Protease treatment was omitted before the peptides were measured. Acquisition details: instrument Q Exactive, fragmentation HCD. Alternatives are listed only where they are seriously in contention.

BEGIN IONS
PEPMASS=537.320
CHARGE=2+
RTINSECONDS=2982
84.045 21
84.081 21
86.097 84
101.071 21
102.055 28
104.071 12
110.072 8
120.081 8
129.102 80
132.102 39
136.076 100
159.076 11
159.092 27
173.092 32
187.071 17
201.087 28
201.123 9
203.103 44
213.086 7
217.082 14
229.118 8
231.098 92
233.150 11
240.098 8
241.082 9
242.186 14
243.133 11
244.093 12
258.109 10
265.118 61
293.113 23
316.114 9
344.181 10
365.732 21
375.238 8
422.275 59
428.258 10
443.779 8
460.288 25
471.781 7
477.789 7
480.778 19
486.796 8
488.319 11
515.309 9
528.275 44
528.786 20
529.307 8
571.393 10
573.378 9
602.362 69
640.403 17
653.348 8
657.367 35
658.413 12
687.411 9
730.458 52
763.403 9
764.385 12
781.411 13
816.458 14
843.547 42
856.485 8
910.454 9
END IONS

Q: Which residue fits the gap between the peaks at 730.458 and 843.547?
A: The two peaks differ by 113.089; this matches leucine or isoleucine (L/I), residue mass 113.084.

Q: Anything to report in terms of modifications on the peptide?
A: No, none to report.

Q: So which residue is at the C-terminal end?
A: L/I, that is, leucine or isoleucine.

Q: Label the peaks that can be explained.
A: 132.102 (y1) | 375.238 (y3) | 488.319 (y4) | 602.362 (y5) | 730.458 (y6) | 365.732 (y6²⁺) | 843.547 (y7) | 422.275 (y7²⁺) | 486.796 (y8²⁺) | 231.098 (b2) | 344.181 (b3) | 428.258 (b7²⁺) | 201.123 (y2-H2O) | 477.789 (y8-H2O²⁺) | 213.086 (b2-H2O) | 203.103 (a2) | 84.045 (immonium E-H2O) | 84.081 (immonium K-NH3) | 86.097 (immonium L/I) | 102.055 (immonium E)

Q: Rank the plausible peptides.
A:
* TELKNLRSL 99%

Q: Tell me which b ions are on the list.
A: b2, b3 and b7.

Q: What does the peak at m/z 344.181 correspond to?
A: The signal at m/z 344.181 corresponds to b3, namely the first 3 residues (TEL), charge 1+.

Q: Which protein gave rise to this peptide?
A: WW domain-containing adapter protein with coiled-coil (WAC, Q9BTA9), residues 603 to 611.

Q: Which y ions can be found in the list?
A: y1, y3, y4, y5, y6, y7 and y8.